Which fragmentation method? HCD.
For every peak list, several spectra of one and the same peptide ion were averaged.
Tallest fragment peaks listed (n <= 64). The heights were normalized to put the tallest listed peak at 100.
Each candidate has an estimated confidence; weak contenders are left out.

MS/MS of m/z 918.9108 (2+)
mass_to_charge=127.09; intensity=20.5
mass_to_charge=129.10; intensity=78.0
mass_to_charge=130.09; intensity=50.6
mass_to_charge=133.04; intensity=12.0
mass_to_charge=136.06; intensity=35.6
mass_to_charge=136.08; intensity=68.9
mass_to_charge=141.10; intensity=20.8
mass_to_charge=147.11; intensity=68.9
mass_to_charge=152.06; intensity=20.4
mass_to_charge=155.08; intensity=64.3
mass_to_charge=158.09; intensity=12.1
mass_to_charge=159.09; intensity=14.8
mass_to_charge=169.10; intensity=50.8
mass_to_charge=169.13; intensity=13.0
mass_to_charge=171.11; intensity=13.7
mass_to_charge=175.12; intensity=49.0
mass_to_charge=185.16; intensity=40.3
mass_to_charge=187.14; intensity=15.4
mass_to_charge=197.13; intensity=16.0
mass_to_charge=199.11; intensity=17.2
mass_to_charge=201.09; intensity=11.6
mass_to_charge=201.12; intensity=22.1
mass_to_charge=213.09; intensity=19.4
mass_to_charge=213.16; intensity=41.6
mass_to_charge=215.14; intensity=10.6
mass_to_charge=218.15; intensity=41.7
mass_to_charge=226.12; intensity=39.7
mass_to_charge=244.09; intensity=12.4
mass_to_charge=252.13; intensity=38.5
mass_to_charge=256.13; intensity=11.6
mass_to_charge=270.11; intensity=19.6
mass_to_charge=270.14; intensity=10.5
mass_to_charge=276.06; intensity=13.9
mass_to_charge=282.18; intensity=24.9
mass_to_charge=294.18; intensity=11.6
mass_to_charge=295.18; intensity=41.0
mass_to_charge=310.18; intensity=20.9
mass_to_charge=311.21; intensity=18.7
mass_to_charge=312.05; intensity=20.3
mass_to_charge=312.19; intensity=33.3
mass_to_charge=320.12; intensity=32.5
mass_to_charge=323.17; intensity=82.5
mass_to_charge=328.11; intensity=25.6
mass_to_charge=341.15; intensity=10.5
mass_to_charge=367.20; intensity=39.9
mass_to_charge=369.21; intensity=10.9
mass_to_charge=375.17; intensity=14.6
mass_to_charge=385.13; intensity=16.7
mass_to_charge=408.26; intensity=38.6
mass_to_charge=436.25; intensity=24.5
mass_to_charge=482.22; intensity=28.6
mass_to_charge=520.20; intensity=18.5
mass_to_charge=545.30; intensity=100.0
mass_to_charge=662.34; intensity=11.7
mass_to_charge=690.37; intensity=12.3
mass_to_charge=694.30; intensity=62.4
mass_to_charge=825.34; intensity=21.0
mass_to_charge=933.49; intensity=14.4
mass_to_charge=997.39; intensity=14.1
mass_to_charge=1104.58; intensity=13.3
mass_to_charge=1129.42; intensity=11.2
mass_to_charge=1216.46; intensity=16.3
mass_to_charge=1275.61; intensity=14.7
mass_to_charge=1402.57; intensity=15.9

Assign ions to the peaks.
147.11: y1 +K | 310.18: y2 +Y | 367.20: y3 +G | 482.22: y4 +D | 694.30: y6 +PD | 825.34: y7 +M | 997.39: y9 +GD | 155.08: b2 +PG | 252.13: b3 +P | 323.17: b4 +A | 436.25: b5 +L | 129.10: y1-H2O | 130.09: y1-NH3 | 127.09: a2 | 295.18: a4 | 408.26: a5 | 226.12: int(GPA) | 282.18: int(PAL) | 328.11: int(PDD) | 369.21: int(PALS) | 375.17: int(VSMG) | 385.13: int(PDDG) | 136.08: imm Y

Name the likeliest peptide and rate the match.
1) PGPALSVSMGDMPDDGYK [99%]

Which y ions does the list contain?
y1, y2, y3, y4, y6, y7 and y9.